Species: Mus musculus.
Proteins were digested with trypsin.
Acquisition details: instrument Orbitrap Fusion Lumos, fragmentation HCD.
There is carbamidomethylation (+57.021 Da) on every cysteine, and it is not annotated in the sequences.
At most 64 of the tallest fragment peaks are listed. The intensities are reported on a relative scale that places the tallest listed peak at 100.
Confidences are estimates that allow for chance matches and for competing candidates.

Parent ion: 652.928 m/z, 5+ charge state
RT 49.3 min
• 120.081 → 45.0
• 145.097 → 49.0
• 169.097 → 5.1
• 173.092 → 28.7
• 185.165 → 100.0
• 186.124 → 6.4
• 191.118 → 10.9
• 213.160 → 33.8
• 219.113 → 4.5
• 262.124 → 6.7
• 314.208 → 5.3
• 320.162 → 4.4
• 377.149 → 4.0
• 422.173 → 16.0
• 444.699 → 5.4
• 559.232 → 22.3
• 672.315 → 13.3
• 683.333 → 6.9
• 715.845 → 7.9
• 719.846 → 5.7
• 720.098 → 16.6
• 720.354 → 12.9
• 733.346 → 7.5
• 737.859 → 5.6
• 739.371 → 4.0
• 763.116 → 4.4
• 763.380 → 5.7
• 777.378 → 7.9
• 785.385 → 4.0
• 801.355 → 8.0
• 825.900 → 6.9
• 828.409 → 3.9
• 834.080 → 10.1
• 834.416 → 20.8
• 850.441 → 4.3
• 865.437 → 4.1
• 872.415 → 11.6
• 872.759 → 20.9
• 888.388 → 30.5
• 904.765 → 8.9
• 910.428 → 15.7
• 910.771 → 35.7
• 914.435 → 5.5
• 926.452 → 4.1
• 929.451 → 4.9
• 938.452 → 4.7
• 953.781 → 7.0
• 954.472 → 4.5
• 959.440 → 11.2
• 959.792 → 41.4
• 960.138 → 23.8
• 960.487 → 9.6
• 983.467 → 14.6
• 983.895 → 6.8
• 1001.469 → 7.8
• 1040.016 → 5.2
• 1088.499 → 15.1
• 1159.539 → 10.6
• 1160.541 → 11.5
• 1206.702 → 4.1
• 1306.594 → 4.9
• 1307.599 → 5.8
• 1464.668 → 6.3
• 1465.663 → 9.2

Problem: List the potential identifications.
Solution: VITAFNDDLNHLDSLKGTFASLSELHCDK [good, 90%]

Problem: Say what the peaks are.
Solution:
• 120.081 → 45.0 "imm. F"
• 145.097 → 49.0 "int TA-CO"
• 169.097 → 5.1 "?"
• 173.092 → 28.7 "int TA"
• 185.165 → 100.0 "a2"
• 186.124 → 6.4 "int KG"
• 191.118 → 10.9 "int AF-CO"
• 213.160 → 33.8 "b2"
• 219.113 → 4.5 "int AF"
• 262.124 → 6.7 "?"
• 314.208 → 5.3 "b3"
• 320.162 → 4.4 "int TAF"
• 377.149 → 4.0 "?"
• 422.173 → 16.0 "y3"
• 444.699 → 5.4 "y7 2+"
• 559.232 → 22.3 "y4"
• 672.315 → 13.3 "y5"
• 683.333 → 6.9 "?"
• 715.845 → 7.9 "?"
• 719.846 → 5.7 "?"
• 720.098 → 16.6 "?"
• 720.354 → 12.9 "?"
• 733.346 → 7.5 "?"
• 737.859 → 5.6 "?"
• 739.371 → 4.0 "?"
• 763.116 → 4.4 "?"
• 763.380 → 5.7 "?"
• 777.378 → 7.9 "?"
• 785.385 → 4.0 "?"
• 801.355 → 8.0 "y6"
• 825.900 → 6.9 "b15-H2O 2+"
• 828.409 → 3.9 "?"
• 834.080 → 10.1 "y22 3+"
• 834.416 → 20.8 "y22 3+ 13C"
• 850.441 → 4.3 "?"
• 865.437 → 4.1 "?"
• 872.415 → 11.6 "y23 3+"
• 872.759 → 20.9 "?"
• 888.388 → 30.5 "y7"
• 904.765 → 8.9 "?"
• 910.428 → 15.7 "y24 3+"
• 910.771 → 35.7 "?"
• 914.435 → 5.5 "?"
• 926.452 → 4.1 "?"
• 929.451 → 4.9 "?"
• 938.452 → 4.7 "?"
• 953.781 → 7.0 "?"
• 954.472 → 4.5 "y17 2+"
• 959.440 → 11.2 "y25 3+"
• 959.792 → 41.4 "?"
• 960.138 → 23.8 "?"
• 960.487 → 9.6 "?"
• 983.467 → 14.6 "y8-H2O"
• 983.895 → 6.8 "?"
• 1001.469 → 7.8 "y8"
• 1040.016 → 5.2 "?"
• 1088.499 → 15.1 "y9"
• 1159.539 → 10.6 "y10"
• 1160.541 → 11.5 "y10 13C"
• 1206.702 → 4.1 "?"
• 1306.594 → 4.9 "y11"
• 1307.599 → 5.8 "y11 13C"
• 1464.668 → 6.3 "y13"
• 1465.663 → 9.2 "y26-NH3 2+"

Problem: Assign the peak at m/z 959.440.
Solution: That's y25 3+ at m/z 959.440, in other words the last 25 residues (FNDDLNHLDSLKGTFASLSELHCDK), charge 3+.

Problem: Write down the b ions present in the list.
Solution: b2 and b3.

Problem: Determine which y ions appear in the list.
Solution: y3, y4, y5, y6, y7, y8, y9, y10, y11, y13, y17, y22, y23, y24 and y25.